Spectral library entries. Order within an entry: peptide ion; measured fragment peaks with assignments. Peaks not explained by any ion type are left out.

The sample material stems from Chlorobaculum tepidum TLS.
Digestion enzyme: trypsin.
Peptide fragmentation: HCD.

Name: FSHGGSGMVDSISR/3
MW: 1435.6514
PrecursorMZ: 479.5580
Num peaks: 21
187.108 38 VD-CO internal
201.123 39 SI internal
203.066 36 DS internal
215.102 56 VD internal
245.125 140 y2-NH3
262.151 220 y2
354.156 44 b3-H2O
372.167 55 b3
375.235 226 y3
444.256 42 y4-H2O
462.267 540 y4
559.283 135 y5-H2O
577.294 999 y5
602.267 42 a7
612.252 137 b7-H2O
630.263 300 b7
658.354 49 y6-H2O
676.362 228 y6
733.309 98 a8
743.292 56 b8-H2O
761.303 336 b8
Probability: 99%